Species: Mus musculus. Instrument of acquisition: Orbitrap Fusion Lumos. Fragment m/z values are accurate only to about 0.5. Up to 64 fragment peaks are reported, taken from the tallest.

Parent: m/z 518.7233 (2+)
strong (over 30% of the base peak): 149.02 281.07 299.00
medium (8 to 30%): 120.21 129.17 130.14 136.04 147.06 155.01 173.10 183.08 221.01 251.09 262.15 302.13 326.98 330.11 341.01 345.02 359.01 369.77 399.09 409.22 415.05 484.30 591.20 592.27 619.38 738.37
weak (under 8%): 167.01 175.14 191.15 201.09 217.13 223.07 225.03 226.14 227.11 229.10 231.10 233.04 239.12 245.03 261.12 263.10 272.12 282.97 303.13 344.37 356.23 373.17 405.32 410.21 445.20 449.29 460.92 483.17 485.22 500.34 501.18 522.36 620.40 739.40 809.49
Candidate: EAFS(ph)LFDK
Probability correct: 99%
Modified residues: phosphorylation on S4 | Elemental formula: C45H66N9O17P | Theoretical neutral mass: 1035.4314 Da | Mass error: +0.6 ppm | Observed mass: 1035.432 Da
Explained peaks:
mz,ion
147.06,y1
262.15,y2
409.22,y3
522.36,y4
201.09,b2
129.17,y1-H2O
245.03,y2-NH3
591.20,y5-H3PO4
738.37,y6-H3PO4
369.77,y6-H3PO4(2+)
809.49,y7-H3PO4
183.08,b2-H2O
330.11,b3-H2O
173.10,a2
120.21,imm(F)
410.21,y3+i
592.27,y5-H3PO4+i
739.40,y6-H3PO4+i